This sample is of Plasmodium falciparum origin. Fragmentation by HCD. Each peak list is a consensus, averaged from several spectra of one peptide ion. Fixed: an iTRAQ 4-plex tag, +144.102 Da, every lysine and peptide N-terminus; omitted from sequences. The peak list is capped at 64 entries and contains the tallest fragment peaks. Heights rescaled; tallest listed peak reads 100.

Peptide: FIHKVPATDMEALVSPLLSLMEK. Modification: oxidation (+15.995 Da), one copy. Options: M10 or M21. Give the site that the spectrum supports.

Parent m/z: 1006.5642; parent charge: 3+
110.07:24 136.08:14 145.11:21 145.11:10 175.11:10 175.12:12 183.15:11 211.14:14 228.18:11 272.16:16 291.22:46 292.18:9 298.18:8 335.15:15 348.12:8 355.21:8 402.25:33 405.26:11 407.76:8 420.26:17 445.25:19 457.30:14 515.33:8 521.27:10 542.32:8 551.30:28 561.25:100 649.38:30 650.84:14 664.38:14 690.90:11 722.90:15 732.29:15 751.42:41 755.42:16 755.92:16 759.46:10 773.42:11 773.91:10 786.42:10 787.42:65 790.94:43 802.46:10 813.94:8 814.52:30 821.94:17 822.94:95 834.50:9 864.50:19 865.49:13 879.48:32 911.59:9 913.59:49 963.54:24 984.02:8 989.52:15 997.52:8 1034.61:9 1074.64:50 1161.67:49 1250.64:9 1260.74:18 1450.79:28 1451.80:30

The fragment evidence, b11++ at 787.42, b12++ at 822.94 and y8+ at 1074.64, agrees with M10 but not with M21. The modification sits at M10, so the peptide is FIHKVPATDM[Oxidation]EALVSPLLSLMEK.

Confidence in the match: 0.99
Annotation: y1+ (291.22), y2+ (420.26), y3+ (551.30), y4+ (664.38), y5+ (751.42), y6+ (864.50), y8+ (1074.64), y9+ (1161.67), y10+ (1260.74), b1+ (292.18), b2+ (405.26), b3+ (542.32), b4+ (814.52), b4++ (407.76), b5+ (913.59), b5++ (457.30), b9++ (649.38), b10++ (722.90), b11++ (787.42), b12++ (822.94), b13++ (879.48), y2-H2O+ (402.25), b12-H2O++ (813.94), int(PL-CO) (183.15), int(PL) (211.14), int(SPL) (298.18), int(M[Oxidation]EA) (348.12), int(LSLM) (445.25), Imm-H (110.07), whole tag (145.11), y6+ 13C (865.49)